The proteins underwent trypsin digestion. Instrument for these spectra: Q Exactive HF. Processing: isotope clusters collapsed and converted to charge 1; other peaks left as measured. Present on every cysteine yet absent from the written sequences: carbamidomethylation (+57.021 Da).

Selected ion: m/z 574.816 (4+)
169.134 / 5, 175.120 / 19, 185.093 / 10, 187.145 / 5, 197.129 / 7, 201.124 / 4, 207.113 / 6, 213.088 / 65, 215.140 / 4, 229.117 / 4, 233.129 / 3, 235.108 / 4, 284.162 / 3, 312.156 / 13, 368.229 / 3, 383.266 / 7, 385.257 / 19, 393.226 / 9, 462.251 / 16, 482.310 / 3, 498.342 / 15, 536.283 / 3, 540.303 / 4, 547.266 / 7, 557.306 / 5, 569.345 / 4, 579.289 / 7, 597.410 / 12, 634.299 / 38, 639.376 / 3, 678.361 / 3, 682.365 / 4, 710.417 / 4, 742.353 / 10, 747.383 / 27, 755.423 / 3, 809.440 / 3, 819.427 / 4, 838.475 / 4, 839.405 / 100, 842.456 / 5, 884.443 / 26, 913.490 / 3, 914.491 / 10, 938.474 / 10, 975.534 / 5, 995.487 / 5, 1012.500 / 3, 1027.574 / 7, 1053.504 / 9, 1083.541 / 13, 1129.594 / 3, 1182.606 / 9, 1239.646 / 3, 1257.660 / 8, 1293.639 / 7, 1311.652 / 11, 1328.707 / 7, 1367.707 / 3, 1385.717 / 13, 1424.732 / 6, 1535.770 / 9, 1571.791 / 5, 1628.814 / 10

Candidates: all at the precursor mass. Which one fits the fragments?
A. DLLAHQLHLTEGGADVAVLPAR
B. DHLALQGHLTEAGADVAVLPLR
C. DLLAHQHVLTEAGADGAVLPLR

Answer: C
b and y ions that find a matching peak: 7 for A, 7 for B and 14 for C.

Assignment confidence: confident, 99%
Identified fragments: 175.120 y1, 385.257 y3, 498.342 y4, 1385.717 b13, 597.410 y5, 914.491 b8, 1628.814 b16, 1257.660 b11, 1328.707 b12, 1027.574 b9, 1571.791 b15, 201.124 a2, 540.303 y16^3+, 229.117 b2, 678.361 b6, 1239.646 b11-H2O, 368.229 y3-NH3, 1367.707 b13-H2O